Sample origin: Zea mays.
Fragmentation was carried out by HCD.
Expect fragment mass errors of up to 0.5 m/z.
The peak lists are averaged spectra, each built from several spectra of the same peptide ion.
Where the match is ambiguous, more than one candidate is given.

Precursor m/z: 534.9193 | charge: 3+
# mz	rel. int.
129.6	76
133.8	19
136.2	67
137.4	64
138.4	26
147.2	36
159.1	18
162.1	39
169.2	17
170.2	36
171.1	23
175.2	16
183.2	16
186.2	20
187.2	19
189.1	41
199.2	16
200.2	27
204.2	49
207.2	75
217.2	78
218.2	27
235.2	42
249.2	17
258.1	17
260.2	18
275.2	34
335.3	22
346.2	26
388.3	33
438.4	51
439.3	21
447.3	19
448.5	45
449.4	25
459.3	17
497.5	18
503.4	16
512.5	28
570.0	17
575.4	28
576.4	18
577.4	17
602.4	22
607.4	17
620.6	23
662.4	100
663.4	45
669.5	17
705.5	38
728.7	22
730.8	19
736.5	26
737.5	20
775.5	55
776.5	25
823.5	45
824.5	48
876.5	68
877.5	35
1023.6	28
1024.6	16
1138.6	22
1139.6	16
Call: FSETDFTISHYAGK
How sure: 99%
Competing matches: none in contention
Modified residues: none
Elemental formula: C73H103N17O24
Theoretical neutral mass: 1601.7362 Da
Intensity explained: 54%
Protein match: Protein OPAQUE1 (O1, K7U9N8)
Position in protein: 538-551
Taxon: Zea mays
Order not shown by the fragments: F1-S2
Interpreted peaks:
136.2 Imm-Y
147.2 y1
186.2 y2-H2O
204.2 y2
207.2 a2
217.2 b2-H2O
235.2 b2
275.2 y3
346.2 b3-H2O
388.3 y7^2+
438.4 y4
439.3 y4 M+1
447.3 b4-H2O
503.4 y9-H2O^2+
512.5 y9^2+
570.0 y10^2+
575.4 y5
620.6 y11^2+
662.4 y6
663.4 y6 M+1
728.7 y13^2+ or b13^2+
775.5 y7
776.5 y7 M+1
876.5 y8
877.5 y8 M+1
1023.6 y9
1024.6 y9 M+1
1138.6 y10
1139.6 y10 M+1